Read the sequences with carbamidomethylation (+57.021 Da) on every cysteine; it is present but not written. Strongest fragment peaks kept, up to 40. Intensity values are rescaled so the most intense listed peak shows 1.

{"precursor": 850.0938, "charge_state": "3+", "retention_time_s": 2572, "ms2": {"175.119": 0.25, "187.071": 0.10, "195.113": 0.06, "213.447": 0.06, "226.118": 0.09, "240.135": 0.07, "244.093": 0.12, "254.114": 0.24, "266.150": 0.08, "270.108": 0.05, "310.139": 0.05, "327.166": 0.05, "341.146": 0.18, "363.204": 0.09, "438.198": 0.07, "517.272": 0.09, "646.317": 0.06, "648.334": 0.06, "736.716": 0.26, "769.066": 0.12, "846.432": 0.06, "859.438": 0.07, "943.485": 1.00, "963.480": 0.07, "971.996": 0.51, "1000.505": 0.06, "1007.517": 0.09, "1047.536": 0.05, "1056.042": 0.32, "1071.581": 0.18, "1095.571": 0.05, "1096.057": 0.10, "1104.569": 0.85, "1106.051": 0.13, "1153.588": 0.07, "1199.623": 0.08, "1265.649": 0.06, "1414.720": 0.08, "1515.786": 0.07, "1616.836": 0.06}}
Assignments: y1 = 175.12, b2 = 187.07, PP internal = 195.11, PQ internal = 226.12, b3 = 244.09, PPA internal = 266.15, PQT internal = 327.17, b4 = 341.15, PPPA internal = 363.20, b5 = 438.20, y4 = 517.27, y5 = 646.32, y21^3+ = 769.07, y7 = 846.43, y15^2+ = 859.44, y8 = 943.49, y17-NH3^2+ = 963.48, y17^2+ = 972.00, y18^2+ = 1007.52, y19-NH3^2+ = 1047.54, y19^2+ = 1056.04, y9 = 1071.58, y20-H2O^2+ = 1095.57, y20-NH3^2+ = 1096.06, y20^2+ = 1104.57, y12 = 1414.72, y13 = 1515.79, y14 = 1616.84
Assignment: DAGPPPAPQTTTSQQKPSLENIDR, probability 75%
Precursor neutral mass: 2547.260 Da

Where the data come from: Sample source (organism): Dreissena polymorpha. The enzyme used for digestion was trypsin. Acquired on Q Exactive.